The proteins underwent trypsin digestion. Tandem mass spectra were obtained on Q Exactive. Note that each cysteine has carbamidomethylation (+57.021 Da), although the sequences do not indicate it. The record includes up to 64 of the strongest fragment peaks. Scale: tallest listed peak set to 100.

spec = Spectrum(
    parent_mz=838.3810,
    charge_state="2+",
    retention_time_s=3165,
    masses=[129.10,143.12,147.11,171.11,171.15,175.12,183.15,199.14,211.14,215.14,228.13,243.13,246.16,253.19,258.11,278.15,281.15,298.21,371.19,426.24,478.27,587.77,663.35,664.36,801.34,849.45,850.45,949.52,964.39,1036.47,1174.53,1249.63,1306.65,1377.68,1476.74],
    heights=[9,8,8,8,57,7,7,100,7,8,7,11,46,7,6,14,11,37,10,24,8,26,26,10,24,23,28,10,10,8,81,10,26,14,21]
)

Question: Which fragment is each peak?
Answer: y1 = 175.12 | y2 = 246.16 | y7 = 801.34 | y8 = 964.39 | y10 = 1174.53 | y10^2 = 587.77 | b2 = 243.13 | b4 = 371.19 | a2 = 215.14 | int(EAG) = 258.11

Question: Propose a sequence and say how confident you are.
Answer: {"LEAGMPLYGHDMDAR": "firm"}
Another precursor seems to contribute: VVVAGDGQVSVGQTVMK, 2+, precursor 837.45. Ions: y1 = 147.11 | b2 = 199.14 | y2 = 278.15 | b3 = 298.21 | y4 = 478.27 | y6 = 663.35 | y8 = 849.45